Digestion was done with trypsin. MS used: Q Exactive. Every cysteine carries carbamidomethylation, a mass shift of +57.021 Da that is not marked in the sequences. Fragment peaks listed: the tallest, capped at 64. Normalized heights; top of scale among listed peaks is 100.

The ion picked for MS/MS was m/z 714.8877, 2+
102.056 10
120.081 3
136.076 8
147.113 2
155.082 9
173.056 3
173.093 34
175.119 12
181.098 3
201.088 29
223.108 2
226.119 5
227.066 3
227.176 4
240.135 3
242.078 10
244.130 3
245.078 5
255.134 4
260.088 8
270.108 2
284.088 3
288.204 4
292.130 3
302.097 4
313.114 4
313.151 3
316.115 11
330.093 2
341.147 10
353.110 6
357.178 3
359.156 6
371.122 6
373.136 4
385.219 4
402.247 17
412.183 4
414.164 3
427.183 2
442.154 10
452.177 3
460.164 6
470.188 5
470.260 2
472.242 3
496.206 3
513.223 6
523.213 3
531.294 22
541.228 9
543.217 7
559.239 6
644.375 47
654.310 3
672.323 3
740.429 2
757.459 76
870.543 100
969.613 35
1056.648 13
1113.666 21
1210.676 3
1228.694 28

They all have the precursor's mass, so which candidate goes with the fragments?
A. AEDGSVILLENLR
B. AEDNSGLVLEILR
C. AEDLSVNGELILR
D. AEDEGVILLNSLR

Answer: A
The b and y ions that match come to 17 for A, 6 for B, 6 for C and 6 for D.

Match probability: 0.99
Marked peaks:
102.056  imm. E
173.056  int(DG)
173.093  a2
175.119  y1
201.088  b2
226.119  int(GSV-H2O)
227.066  int(ED-H2O)
227.176  int(IL)
242.078  int(DGS-H2O)
244.130  int(GSV)
245.078  int(ED)
260.088  int(DGS)
284.088  int(EDG-H2O)
288.204  y2
302.097  int(EDG)
316.115  b3
357.178  int(LEN)
359.156  int(DGSV)
373.136  b4
385.219  y3-NH3
402.247  y3
442.154  b5-H2O
460.164  b5
470.260  int(LLEN)
531.294  y4
541.228  b6-H2O
559.239  b6
644.375  y5
654.310  b7-H2O
672.323  b7
740.429  y6-NH3
757.459  y6
870.543  y7
969.613  y8
1056.648  y9
1113.666  y10
1210.676  y11-H2O
1228.694  y11